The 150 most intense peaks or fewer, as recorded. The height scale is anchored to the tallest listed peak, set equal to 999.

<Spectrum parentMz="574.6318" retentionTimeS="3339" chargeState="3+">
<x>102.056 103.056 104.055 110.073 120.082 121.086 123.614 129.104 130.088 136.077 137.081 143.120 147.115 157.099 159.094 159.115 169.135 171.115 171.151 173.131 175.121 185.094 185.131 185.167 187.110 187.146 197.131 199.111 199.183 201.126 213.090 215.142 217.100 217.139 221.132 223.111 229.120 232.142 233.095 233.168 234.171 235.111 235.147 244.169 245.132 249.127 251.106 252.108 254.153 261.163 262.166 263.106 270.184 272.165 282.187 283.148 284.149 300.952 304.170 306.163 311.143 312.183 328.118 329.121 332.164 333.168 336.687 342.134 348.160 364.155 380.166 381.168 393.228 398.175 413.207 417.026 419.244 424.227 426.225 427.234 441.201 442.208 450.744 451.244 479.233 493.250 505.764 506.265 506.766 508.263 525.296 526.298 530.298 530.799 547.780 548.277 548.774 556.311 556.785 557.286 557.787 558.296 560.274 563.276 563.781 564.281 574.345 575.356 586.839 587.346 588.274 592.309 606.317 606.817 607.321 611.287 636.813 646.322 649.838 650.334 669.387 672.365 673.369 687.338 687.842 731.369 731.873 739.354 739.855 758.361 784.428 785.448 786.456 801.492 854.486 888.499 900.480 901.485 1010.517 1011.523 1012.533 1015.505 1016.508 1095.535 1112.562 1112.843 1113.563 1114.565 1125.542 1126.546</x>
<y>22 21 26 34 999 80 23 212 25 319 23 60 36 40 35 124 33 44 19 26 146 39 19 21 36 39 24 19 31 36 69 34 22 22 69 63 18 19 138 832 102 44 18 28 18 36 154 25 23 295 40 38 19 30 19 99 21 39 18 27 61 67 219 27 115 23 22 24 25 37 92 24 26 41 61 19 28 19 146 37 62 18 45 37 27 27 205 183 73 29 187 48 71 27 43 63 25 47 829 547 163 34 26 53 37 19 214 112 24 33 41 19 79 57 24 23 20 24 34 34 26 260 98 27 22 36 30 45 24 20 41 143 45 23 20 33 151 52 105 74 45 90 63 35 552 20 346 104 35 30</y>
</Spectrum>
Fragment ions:
Imm-F	120.082
a2	233.168
y9 2+	556.785
y9	1112.562
y9 2+ 13C	557.286
y9 13C	1113.563
Imm-Y	136.077
b2	261.163
y5	672.365
PDD internal	328.118
y4	525.296
y9 2+ 13C2	557.787
YS internal	251.106
y7	900.480
y3	426.225
y1	175.121
y6	785.448
YS-H2O internal	233.095
SV-CO internal	159.115
y9 13C2	1114.565
a2 13C	234.171
FY-CO internal	283.148
y5 13C	673.369
FYS-H2O internal	380.166
y8	1015.505
Imm-F 13C	121.086
y10 2+	606.317
PD internal	213.090
y2	312.183
y8 13C	1016.508
YS-CO internal	223.111
PDDL internal	441.201
FY internal	311.143
y10 2+ 13C	606.817
y7 13C	901.485
y4 13C	526.298
y7 2+	450.744
y6 13C	786.456
y9-H2O 2+	547.780
PDDLF internal	588.274
FYS internal	398.175
b2 13C	262.166
PD-CO internal	185.094
y7 2+ 13C	451.244
y12 2+	731.369
SV internal	187.110
DL-CO internal	201.126
y9-NH3	1095.535
y11 2+ 13C	650.334
Imm-H	110.073
y11 2+	649.838
VP-CO internal	169.135
y12 2+ 13C	731.873
y8 2+	508.263
PDD internal 13C	329.121
b4-H2O	493.250
y6 2+	393.228
YS internal 13C	252.108
y10 2+ 13C2	607.321
FYS-H2O internal 13C	381.168
VP internal	197.131
Imm-Y 13C	137.081
y5 2+	336.687
FY-CO internal 13C	284.149
b3	424.227
PDDL internal 13C	442.208
DL internal	229.120
Putative peptide: LFYSVPDDLFVNHR
Estimated confidence: 0.99
Chemical formula: C81H116N20O22; Theoretical neutral mass: 1720.8573 Da; Precursor mass error: +9.4 ppm; Backbone bonds with an ion: 12 of 13; Precursor neutral mass: 1720.874 Da

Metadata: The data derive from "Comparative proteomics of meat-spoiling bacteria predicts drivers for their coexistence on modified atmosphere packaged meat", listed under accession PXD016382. Sample conditions: material: bacterial cells; medium: meat simulation medium; time: exponential growth phase. The protein sample was treated with trypsin for digestion. Spectra from Q Exactive HF-X, fragmentation method HCD.